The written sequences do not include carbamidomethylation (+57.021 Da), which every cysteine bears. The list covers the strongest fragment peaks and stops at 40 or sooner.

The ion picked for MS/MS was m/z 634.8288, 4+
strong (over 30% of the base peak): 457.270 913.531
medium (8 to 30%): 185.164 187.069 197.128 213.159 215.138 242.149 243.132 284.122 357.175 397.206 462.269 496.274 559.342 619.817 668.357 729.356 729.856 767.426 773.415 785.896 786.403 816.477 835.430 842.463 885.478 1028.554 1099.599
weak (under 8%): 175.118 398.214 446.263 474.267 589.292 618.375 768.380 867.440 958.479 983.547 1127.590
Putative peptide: EIEPGELVVISDQGLDSHRPFAK 0.90
Modified residues: none
Cleavages seen: 9 of 22
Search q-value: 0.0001
Source protein: Amidophosphoribosyltransferase (purF, A0A0K2GAX0)
Organism: Nitrospira moscoviensis
Observed mass: 2535.286 Da
Annotated peaks:
a2 215.138
b2 243.132
internal EPG 284.122
internal IEPG 397.206
y4 462.269
internal PGELV 496.274
y5 618.375
y11-NH3^2 619.817
y13^2 729.356
y13^2 iso1 729.856
b7 768.380
y14^2 785.896
y14^2 iso1 786.403
y15^2 835.430
y7 842.463
b8 867.440
y10 1127.590
Probable co-eluting peptide: GIADPGSLLEAVK, 2+, precursor 635.35. Ions: b3 242.149, b4 357.175, y5 559.342, y8 816.477, y9 913.531, y10 1028.554, y11 1099.599

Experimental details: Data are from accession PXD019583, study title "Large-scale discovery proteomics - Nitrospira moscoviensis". Taxon: Nitrospira moscoviensis. Experimental condition: run type: fraction series; strain: M-1; genome: NZ_CP011801.1; material: cells; medium: NOB mineral salts medium with nitrite; setting: membrane bioreactor, steady state; extract: soluble protein fraction, high pH reversed-phase fractionated; fraction: high pH fraction 4. The digestion used trypsin. Mass spectrometer: Q Exactive.